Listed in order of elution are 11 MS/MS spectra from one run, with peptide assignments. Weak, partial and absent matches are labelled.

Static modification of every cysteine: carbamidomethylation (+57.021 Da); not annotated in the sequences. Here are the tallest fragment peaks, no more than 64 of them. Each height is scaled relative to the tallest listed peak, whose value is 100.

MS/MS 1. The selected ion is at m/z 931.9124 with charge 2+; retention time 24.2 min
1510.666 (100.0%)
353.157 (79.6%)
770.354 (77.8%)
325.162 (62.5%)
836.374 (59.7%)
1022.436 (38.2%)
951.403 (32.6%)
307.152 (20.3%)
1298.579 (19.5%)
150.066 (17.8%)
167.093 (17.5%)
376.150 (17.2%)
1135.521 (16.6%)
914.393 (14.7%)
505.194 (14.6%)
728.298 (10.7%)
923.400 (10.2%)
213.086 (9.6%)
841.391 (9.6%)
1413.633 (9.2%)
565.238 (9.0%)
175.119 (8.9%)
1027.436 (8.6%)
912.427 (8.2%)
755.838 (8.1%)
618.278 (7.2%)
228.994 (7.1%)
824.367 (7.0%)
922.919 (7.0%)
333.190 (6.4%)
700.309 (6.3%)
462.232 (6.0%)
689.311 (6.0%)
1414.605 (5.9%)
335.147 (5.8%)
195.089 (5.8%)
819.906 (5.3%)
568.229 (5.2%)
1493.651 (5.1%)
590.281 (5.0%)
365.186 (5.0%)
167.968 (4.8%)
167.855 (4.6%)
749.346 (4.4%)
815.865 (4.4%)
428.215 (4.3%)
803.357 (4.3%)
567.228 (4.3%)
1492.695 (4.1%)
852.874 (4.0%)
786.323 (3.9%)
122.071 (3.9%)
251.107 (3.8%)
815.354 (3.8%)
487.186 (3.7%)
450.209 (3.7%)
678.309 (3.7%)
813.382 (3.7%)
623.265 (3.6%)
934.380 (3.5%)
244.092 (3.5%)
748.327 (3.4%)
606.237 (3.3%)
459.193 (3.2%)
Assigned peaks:
1510.666 y14+
353.157 b4+
325.162 a4+
836.374 y8+
1022.436 y10+
951.403 y9+
1298.579 y12+
167.093 int. GH-CO
376.150 int. PDY
1135.521 y11+
728.298 b7+
923.400 precursor-NH3++
213.086 int. PD
841.391 b8+
1413.633 y13+
565.238 b6+
175.119 y1+
1027.436 b10+
912.427 b9+
755.838 y14++
824.367 y15++
922.919 precursor-H2O++
333.190 y3+
700.309 a7+
462.232 y4+
335.147 b4-H2O+
195.089 int. GH
1493.651 y14-NH3+
749.346 y7+
815.865 y15-NH3++
852.874 y16++
815.354 y15-H2O++
450.209 b5+
678.309 y6+
934.380 y9-NH3+
Proposed peptides:
#1 GTGHPDYIADSASEEASR (99%)
Modified residues: none; Monoisotopic mass: 1861.8078 Da

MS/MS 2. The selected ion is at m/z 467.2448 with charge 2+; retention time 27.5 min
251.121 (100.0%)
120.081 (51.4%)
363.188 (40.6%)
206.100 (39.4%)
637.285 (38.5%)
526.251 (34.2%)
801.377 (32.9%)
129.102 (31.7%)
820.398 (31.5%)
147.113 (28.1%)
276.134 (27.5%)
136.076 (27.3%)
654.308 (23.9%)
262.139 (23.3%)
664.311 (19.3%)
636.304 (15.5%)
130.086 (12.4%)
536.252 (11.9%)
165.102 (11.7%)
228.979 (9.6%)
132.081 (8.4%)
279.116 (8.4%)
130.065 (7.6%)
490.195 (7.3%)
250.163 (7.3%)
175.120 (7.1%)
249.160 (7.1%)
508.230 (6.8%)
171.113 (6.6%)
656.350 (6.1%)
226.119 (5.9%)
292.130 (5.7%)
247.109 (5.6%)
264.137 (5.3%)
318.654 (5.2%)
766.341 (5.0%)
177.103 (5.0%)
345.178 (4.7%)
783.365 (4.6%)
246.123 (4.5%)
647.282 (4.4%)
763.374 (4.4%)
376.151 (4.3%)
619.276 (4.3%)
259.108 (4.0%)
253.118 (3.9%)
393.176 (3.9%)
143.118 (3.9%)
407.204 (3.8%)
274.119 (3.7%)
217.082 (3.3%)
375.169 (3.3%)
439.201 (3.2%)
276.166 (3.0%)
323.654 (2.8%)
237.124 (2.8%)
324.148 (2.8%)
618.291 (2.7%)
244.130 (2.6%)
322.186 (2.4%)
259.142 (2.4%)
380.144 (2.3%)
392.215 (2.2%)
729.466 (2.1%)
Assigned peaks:
820.398 y7+
664.311 y5+
536.252 y4+
175.120 y1+
171.113 b2+
647.282 y5-NH3+
763.374 y6+
143.118 a2+
407.204 y3+
276.166 y2+
323.654 y5-H2O++
324.148 y5-NH3++
259.142 y2-NH3+
Proposed peptides:
#1 IGVQEMTR (90%)
Modified residues: none; Monoisotopic mass: 932.4750 Da
Probably co-isolated: MFQYTDK/2 at m/z 466.71, with y1+ 147.113, y2+ 262.139, b2+ 279.116, y3+ 363.188, y4+ 526.251, y5+ 654.308, y6+ 801.377

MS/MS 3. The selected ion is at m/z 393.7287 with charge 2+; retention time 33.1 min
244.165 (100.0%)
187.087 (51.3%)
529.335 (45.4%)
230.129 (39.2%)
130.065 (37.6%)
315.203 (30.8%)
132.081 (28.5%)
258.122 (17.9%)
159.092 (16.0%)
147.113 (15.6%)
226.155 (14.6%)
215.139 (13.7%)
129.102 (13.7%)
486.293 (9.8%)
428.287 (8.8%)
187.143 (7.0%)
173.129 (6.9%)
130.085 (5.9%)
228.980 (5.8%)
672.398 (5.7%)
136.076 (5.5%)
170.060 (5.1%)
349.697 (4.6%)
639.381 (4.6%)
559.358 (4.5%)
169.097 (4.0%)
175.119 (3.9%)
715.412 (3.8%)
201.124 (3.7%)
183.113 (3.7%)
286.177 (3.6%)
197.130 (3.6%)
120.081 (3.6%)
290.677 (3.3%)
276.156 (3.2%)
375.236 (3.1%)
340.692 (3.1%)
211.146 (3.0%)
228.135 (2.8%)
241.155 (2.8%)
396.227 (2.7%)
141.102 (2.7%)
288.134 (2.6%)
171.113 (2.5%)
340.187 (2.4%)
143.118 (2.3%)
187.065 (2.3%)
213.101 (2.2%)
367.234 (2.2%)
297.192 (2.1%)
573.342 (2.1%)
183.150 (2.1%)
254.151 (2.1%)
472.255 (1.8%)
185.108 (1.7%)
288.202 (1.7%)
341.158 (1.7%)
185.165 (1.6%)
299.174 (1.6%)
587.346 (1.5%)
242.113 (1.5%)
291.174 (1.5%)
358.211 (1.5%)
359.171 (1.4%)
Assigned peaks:
244.165 y2+
529.335 y5+
230.129 a2+
315.203 y3+
258.122 b2+
159.092 imm W
147.113 y1+
226.155 y2-H2O+
215.139 int. TL
129.102 y1-H2O+
428.287 y4+
187.143 int. TL-CO
130.085 y1-NH3+
349.697 y6-NH3++
169.097 int. AP
715.412 y6+
286.177 int. TLA
197.130 int. TL-H2O
141.102 int. AP-CO
288.134 int. WT
297.192 y3-H2O+
472.255 b4+
341.158 b3-H2O+
358.211 y6++
359.171 b3+
Proposed peptides:
#1 AWTLAPK (99%)
Modified residues: none; Monoisotopic mass: 785.4436 Da

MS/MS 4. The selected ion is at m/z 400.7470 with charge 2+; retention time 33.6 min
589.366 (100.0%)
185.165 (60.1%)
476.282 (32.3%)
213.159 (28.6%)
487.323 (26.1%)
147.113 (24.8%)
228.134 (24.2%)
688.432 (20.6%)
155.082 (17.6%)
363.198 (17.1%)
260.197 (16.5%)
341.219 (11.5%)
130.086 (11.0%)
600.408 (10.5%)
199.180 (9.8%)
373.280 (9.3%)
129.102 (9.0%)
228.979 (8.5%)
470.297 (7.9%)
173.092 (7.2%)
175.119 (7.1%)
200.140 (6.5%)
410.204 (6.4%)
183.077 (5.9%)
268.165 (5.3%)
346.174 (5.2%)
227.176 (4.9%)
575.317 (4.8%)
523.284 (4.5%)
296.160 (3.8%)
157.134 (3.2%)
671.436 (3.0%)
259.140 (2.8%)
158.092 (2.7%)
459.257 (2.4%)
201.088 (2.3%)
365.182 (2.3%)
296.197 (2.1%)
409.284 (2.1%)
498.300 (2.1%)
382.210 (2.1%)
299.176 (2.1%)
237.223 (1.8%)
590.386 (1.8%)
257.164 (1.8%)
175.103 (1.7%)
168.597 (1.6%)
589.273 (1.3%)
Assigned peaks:
487.323 y4+
147.113 y1+
260.197 y2+
341.219 int. INL
130.086 y1-NH3+
600.408 y5+
373.280 y3+
129.102 y1-H2O+
470.297 y4-NH3+
173.092 a2+
410.204 b4-H2O+
183.077 b2-H2O+
523.284 b5-H2O+
296.160 b3-H2O+
201.088 b2+
Proposed peptides:
#1 EAINLIK (99%)
Modified residues: none; Monoisotopic mass: 799.4804 Da

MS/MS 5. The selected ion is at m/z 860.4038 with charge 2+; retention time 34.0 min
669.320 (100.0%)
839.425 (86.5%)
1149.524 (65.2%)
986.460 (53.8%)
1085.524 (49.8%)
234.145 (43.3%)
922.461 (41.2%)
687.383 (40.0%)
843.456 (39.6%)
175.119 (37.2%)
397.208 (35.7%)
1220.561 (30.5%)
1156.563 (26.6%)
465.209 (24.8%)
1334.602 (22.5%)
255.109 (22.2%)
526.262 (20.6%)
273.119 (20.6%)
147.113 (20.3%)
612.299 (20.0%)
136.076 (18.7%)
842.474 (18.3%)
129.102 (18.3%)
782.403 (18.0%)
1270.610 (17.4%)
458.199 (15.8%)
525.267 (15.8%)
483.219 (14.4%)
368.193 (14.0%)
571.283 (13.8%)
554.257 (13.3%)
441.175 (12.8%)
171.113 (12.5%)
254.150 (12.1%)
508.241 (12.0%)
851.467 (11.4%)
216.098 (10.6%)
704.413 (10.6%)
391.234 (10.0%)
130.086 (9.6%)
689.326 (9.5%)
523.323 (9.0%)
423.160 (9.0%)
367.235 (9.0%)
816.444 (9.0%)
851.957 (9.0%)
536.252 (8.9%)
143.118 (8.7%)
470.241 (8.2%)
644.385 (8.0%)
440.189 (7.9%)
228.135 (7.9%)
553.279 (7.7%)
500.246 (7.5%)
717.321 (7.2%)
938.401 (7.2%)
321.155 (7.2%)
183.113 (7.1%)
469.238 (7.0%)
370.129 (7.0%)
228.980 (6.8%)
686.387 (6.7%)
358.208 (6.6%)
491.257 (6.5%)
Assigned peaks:
669.320 y6+
839.425 y8+
1149.524 y10+
986.460 y9+
1085.524 y10-CH4SO+
234.145 y2+
922.461 y9-CH4SO+
397.208 y3+
1220.561 y11+
1156.563 y11-CH4SO+
1334.602 y12+
255.109 int. GTN-H2O
273.119 int. GTN
147.113 y1+
612.299 y5+
136.076 imm Y
129.102 y1-H2O+
782.403 y7+
1270.610 y12-CH4SO+
525.267 y4+
483.219 b6-NH3+
368.193 b5-H2O+
571.283 b7+
554.257 b7-NH3+
171.113 b2+
508.241 y4-NH3+
216.098 int. TN
130.086 y1-NH3+
143.118 a2+
228.135 b3+
500.246 b6+
717.321 b8-NH3+
938.401 b10+
Proposed peptides:
#1 IGGGTNAYM[Oxidation]GIGSQYSK (99%)
Modified residues: oxidation on M9; Monoisotopic mass: 1718.7934 Da

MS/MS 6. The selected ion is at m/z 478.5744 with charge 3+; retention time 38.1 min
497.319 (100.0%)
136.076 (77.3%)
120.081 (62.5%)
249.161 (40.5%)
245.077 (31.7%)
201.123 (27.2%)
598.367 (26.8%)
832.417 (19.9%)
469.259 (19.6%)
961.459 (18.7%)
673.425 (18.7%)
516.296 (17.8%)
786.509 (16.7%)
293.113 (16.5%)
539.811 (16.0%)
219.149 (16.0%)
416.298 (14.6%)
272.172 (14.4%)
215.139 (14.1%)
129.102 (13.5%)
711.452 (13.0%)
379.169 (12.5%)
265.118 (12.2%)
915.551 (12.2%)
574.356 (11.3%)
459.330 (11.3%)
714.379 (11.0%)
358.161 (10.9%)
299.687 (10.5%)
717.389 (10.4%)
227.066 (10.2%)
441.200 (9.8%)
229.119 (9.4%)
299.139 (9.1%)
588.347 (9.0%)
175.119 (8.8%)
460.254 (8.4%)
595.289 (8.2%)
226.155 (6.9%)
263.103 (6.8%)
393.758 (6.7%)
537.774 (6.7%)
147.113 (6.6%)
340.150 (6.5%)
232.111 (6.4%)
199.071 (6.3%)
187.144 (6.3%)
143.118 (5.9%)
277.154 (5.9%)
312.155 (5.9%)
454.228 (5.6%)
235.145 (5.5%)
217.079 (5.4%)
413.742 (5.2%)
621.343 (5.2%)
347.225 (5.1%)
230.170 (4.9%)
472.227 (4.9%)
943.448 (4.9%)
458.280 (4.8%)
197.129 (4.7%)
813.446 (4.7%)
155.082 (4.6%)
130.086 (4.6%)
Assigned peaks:
120.081 imm F
129.102 y1-H2O+
714.379 y6+
147.113 y1+
813.446 y7+
130.086 y1-NH3+
Proposed peptides:
#1 EALFCVTEVHTK (90%)
Modified residues: only the fixed ones; Monoisotopic mass: 1432.7021 Da

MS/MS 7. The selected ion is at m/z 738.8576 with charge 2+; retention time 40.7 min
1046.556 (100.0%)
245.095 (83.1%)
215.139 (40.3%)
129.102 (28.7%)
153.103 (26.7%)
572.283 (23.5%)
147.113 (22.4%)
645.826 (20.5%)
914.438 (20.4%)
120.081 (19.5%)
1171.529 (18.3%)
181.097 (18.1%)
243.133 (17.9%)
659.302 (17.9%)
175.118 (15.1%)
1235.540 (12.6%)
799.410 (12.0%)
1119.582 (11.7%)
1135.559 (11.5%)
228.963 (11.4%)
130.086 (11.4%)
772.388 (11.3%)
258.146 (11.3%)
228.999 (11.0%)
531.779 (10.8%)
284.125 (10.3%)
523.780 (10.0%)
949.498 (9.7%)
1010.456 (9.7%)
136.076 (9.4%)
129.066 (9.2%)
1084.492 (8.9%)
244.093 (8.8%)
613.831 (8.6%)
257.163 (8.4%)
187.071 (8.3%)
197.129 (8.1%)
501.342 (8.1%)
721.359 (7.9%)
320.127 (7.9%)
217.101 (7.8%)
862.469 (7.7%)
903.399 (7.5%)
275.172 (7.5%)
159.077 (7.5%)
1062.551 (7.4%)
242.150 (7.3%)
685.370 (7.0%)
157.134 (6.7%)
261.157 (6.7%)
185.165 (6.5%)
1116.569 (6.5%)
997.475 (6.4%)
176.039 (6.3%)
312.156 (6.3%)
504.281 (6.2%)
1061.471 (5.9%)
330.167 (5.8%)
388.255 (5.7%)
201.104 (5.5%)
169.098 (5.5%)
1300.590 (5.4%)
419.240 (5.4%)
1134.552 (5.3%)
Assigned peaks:
1046.556 y9+
129.102 y1-H2O+
147.113 y1+
645.826 y11++
659.302 int. PSTMEL
130.086 y1-NH3+
258.146 y2-NH3+
284.125 b3+
523.780 y9++
949.498 y8+
613.831 y11-CH4SO++
257.163 y2-H2O+
187.071 b2+
501.342 y4+
320.127 int. STM
862.469 y7+
275.172 y2+
159.077 a2+
388.255 y3+
Proposed peptides:
#1 GEPM[Oxidation]PSTMELIQK (99%)
Modified residues: oxidation on M4; Monoisotopic mass: 1475.7000 Da

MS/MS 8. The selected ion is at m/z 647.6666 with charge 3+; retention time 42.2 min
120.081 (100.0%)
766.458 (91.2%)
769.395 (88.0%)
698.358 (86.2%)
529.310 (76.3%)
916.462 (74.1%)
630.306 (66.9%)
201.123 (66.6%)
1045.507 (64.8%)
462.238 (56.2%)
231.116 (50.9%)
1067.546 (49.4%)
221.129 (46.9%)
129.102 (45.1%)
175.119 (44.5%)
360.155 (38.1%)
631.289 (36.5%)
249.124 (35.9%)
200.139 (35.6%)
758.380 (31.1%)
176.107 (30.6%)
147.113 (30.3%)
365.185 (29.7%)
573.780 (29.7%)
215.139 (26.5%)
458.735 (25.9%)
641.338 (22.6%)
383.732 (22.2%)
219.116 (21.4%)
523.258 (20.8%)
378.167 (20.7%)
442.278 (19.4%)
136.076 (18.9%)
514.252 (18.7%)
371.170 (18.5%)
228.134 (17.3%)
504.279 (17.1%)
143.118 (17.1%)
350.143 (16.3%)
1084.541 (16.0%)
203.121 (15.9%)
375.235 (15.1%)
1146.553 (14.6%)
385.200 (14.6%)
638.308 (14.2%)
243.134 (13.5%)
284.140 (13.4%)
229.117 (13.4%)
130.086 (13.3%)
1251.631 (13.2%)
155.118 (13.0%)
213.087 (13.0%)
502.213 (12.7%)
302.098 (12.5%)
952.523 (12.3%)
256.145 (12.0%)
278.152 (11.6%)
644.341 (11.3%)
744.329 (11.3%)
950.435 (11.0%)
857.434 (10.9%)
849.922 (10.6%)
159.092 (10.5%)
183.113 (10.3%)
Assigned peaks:
769.395 b7-H2O+
529.310 y5+
175.119 y1+
200.139 a2+
758.380 y7+
228.134 b2+
1084.541 b10+
385.200 b7-H2O++
1251.631 y12+
644.341 y6+
Proposed peptides:
#1 NLLPHDPPEAVNDPSGIR (90%)
Modified residues: none; Monoisotopic mass: 1939.9752 Da

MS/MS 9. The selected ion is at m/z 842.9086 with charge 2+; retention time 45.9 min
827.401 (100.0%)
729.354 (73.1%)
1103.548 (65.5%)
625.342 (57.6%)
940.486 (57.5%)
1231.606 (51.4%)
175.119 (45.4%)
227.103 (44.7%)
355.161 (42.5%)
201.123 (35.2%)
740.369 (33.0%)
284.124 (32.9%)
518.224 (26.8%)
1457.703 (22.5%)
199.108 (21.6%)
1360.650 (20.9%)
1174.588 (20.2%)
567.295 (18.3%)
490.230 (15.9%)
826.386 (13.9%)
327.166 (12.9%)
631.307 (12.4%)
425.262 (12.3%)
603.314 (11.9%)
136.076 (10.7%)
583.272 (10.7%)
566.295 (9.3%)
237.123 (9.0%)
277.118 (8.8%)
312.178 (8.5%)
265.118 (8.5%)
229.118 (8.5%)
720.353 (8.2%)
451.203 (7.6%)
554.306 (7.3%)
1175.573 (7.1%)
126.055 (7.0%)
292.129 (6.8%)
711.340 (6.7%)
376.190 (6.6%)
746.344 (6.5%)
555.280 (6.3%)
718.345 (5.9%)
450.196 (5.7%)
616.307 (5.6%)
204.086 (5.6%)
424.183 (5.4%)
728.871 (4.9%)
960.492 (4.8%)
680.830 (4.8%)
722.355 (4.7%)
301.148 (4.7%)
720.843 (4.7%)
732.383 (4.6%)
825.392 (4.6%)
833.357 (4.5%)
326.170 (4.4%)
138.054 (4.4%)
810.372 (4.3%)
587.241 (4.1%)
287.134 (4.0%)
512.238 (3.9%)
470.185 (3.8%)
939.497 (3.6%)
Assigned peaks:
136.076 imm Y
237.123 a2+
265.118 b2+
960.492 y9+
732.383 y7+
Proposed peptides:
#1 TYMESIVEGVKDEGK (60%)

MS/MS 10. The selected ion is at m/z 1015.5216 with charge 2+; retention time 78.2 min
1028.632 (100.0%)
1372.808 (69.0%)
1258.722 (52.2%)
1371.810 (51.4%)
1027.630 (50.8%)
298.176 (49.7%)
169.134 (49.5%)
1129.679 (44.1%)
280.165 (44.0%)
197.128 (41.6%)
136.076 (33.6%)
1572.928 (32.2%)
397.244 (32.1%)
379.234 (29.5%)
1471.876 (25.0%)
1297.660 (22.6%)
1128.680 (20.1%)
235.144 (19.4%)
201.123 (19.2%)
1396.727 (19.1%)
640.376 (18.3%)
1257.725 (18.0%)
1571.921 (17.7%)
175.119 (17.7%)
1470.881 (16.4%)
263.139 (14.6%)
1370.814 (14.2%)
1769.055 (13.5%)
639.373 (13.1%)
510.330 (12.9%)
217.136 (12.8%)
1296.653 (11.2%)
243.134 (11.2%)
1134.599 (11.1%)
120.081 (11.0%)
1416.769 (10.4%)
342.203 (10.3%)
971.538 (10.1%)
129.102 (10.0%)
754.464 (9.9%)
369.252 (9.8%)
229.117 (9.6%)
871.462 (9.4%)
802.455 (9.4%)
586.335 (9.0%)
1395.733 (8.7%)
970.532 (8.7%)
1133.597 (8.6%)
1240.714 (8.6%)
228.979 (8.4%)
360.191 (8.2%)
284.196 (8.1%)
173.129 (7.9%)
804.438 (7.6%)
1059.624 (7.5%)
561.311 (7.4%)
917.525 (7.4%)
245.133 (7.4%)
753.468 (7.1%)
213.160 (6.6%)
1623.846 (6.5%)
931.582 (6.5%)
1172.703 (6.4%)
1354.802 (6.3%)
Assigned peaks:
136.076 imm Y
175.119 y1+
217.136 a2+
1296.653 y11+
1134.599 y10+ M+1
971.538 y9+ M+1
871.462 y8+
586.335 y5+
1395.733 y12+
970.532 y9+
1133.597 y10+
245.133 b2+
Proposed peptides:
#1 IMYGGIVYYVAVDVSPQR (90%)
Modified residues: none; Monoisotopic mass: 2029.0343 Da

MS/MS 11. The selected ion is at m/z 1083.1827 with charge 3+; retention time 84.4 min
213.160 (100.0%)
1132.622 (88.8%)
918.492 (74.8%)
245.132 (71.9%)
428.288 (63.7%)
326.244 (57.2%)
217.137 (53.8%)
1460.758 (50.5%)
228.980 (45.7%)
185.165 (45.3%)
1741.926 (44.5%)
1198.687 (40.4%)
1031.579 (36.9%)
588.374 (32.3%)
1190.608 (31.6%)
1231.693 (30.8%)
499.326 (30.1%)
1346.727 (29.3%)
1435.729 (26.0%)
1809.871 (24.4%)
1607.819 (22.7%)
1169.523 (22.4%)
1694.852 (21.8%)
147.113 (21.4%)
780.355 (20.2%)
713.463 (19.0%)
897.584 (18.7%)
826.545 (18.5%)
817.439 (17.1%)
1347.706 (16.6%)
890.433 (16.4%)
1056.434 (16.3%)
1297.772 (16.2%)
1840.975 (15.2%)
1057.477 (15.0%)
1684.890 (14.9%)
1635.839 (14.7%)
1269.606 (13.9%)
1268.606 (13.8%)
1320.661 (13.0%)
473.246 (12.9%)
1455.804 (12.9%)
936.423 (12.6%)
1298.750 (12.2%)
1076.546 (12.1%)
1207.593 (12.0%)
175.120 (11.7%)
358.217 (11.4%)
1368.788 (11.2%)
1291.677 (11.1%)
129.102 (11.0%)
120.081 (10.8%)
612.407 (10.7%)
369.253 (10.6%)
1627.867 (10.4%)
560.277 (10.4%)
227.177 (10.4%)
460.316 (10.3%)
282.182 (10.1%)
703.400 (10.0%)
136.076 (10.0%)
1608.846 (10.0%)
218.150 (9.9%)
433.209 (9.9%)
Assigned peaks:
1169.523 b11+
147.113 y1+
890.433 y7+
1056.434 b10+
1269.606 b12+ M+1
1268.606 b12+
1320.661 y11+
1076.546 y9+
1207.593 y10+
129.102 y1-H2O+
Proposed peptides:
#1 DGSSHQVMDVLVGDETGSILMSVWDSNIQK (90%)
Modified residues: none; Monoisotopic mass: 3246.5173 Da
Probably co-isolated: MLIDSFNDVTITNDGATIVK/2 at m/z 1084.05, with b2+ 245.132, b3+ 358.217, y4+ 460.316, b4+ 473.246, b5+ 560.277, y6+ 588.374, y7+ 703.400, y8+ 817.439, y9+ 918.492, y10+ 1031.579, y11+ 1132.622, y12+ 1231.693, y13+ 1346.727, y14+ 1460.758, y16+ 1694.852

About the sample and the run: The digest was prepared with trypsin. MS2 spectra: HCD, acquired on Orbitrap Exploris 480.